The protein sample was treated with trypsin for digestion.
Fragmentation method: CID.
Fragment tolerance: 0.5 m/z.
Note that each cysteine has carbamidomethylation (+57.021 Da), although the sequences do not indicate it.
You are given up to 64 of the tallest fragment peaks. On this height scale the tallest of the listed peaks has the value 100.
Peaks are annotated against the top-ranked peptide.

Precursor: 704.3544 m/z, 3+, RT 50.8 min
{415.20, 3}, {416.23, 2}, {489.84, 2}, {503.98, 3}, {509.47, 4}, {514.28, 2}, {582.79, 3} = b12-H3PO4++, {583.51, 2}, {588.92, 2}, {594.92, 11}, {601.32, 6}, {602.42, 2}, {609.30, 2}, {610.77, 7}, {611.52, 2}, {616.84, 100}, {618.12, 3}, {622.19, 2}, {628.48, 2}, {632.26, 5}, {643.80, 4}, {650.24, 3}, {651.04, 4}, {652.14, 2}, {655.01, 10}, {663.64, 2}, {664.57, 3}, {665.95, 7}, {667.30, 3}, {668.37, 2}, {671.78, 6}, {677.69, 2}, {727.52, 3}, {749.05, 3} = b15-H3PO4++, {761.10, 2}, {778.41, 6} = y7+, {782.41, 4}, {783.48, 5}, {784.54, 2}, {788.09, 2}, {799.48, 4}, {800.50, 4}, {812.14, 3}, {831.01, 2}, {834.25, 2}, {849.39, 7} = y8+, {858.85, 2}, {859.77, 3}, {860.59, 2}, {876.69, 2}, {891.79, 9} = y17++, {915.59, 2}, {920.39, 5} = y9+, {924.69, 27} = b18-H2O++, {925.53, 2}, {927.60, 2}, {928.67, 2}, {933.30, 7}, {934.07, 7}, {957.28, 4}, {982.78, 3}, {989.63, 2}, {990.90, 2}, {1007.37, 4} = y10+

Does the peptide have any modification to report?
Yes. Reportable: phosphorylation on S8 and oxidation on M15.

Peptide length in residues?
The peptide has 20 residues.

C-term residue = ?
The residue is lysine (K).

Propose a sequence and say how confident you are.
  AKEVAEVS[Phospho]PLSAANM[Oxidation]SIAVK (prob. 98%)

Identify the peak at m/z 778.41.
Ion y7+ is the peak at m/z 778.41: the last 7 residues (NMSIAVK), charge 1+.

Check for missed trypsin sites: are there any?
1, namely after K2.